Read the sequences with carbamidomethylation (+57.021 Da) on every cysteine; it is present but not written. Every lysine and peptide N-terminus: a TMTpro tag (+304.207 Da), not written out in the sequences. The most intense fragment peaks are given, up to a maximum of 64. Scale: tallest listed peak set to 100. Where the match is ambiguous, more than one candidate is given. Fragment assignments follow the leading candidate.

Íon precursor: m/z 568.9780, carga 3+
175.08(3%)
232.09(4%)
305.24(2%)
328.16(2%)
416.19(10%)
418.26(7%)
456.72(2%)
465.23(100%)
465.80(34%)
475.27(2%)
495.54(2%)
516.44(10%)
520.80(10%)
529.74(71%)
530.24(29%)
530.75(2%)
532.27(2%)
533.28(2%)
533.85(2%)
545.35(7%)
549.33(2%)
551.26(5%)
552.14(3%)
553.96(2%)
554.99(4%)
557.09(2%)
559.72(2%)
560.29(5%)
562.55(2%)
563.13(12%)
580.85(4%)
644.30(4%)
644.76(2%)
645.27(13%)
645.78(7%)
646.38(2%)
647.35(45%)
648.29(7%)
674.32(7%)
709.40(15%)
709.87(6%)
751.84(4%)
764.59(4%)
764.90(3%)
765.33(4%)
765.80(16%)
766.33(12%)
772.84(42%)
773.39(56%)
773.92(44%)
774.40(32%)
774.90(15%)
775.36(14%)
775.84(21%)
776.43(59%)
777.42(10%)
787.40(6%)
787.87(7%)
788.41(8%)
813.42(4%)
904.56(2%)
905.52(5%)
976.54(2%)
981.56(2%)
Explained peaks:
175.08 → y1
416.19 → y3
545.35 → y4
674.32 → y5
465.23 → y7++
529.74 → y8++
644.30 → y11++
418.26 → b1
475.27 → b2
532.27 → b3
647.35 → b4
776.43 → b5
516.44 → b7++
580.85 → b8++
645.27 → b9++
709.40 → b10++
765.80 → b11++
520.80 → y8-H2O++
563.13 → p-H2O+++
648.29 → b4 iso1
777.42 → b5 iso1
What it could be:
1. LGGDEVREEQLR (confidence 0.99)
Modified residues: only the fixed ones
Explained intensity: 50%
Bonds covered: 10 of 11
Protein: HigA protein (Antitoxin to HigB) (KY5_4548c, A0A291QDH5)
Protein positions: 173-184
Precursor neutral mass: 1703.912 Da

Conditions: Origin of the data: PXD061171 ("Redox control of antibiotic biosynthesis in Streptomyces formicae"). Taxonomy: Streptomyces formicae. Recorded for this sample: material: whole-cell biomass; medium: SFM agar; time: 5 days growth. The sample was digested using trypsin. The instrument was Orbitrap Eclipse, and the fragmentation method was CID. Low-resolution MS/MS; allow 0.5 m/z on fragment masses.